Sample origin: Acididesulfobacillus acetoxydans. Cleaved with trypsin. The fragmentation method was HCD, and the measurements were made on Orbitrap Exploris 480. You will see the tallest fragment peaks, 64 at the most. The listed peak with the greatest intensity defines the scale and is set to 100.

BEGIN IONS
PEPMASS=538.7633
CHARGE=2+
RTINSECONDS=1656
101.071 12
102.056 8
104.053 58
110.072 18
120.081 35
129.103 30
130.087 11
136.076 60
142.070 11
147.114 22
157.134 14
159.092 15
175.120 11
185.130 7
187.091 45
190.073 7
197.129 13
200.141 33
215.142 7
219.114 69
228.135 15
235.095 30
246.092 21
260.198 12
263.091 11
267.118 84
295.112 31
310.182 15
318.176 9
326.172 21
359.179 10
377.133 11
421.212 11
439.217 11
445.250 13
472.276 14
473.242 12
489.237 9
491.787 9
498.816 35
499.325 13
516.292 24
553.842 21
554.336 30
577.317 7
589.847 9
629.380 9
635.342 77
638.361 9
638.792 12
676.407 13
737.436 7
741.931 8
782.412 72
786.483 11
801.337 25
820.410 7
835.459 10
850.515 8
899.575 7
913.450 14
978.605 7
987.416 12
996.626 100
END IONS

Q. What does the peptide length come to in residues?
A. Its length is 8 residues.

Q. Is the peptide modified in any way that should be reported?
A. No, none to report.

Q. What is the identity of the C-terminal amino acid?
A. K = lysine.

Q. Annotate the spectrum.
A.
ion	m/z
y1 +K	147.11
y2 +Y	310.18
y3 +E	439.22
y5 +PV	635.34
y5++	318.18
y6 +F	782.41
y7 +M	913.45
b2 +YM	295.11
y1-H2O	129.10
y1-NH3	130.09
y3-H2O	421.21
a2	267.12
internal PVE	326.17
internal FPVE	473.24
internal PVEY	489.24
Imm-E	102.06
Imm-M	104.05
Imm-F	120.08
Imm-Y	136.08

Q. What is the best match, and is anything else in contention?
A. YMFPVEYK, probability 99%

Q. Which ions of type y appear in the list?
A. y1, y2, y3, y5, y6 and y7.

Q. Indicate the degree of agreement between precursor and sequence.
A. The computed m/z is 538.7597; the error is therefore +6.7 ppm.

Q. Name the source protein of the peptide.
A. acetyl-CoA C-acetyltransferase (DEACI_1776, A0A8S0VWQ8), residues 202 to 209.

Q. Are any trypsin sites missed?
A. There are none.